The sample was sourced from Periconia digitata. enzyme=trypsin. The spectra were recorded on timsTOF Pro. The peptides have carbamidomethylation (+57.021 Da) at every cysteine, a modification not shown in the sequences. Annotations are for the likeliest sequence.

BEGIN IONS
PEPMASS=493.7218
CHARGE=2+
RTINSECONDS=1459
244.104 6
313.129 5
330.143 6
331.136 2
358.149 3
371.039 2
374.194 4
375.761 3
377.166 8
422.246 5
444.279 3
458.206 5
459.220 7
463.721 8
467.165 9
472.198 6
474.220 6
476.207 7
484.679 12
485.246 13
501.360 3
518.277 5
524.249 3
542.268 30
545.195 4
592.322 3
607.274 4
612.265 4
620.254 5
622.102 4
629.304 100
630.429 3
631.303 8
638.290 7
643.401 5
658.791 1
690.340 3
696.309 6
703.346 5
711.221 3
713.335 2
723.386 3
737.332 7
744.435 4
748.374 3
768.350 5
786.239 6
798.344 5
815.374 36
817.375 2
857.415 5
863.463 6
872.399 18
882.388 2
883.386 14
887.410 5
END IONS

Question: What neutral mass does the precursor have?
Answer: Take the m/z, subtract 1.00728, multiply what remains by 2, and you get 985.429 Da.

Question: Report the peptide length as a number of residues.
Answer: 8 residues long.

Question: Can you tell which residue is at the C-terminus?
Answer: Arginine (R)

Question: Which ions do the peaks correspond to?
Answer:
* 485.246 = y3 +YFR
* 542.268 = y4 +G
* 629.304 = y5 +S
* 815.374 = y6 +W
* 872.399 = y7 +G
* 358.149 = b3 +NGW
* 612.265 = y5-NH3
* 798.344 = y6-NH3
* 244.104 = GW internal
* 313.129 = GWS-H2O internal
* 331.136 = GWS internal

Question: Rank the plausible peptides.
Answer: NGWSGYFR
Probability: 99%

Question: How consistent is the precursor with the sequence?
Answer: The computed m/z is 493.7276; the error is therefore -11.7 ppm.

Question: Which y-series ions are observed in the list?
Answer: y3, y4, y5, y6 and y7.

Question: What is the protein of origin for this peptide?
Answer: Uncharacterized protein (PDIGIT_LOCUS11986, A0A9W4UMS8), residues 340 to 347.

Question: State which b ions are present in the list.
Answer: b3.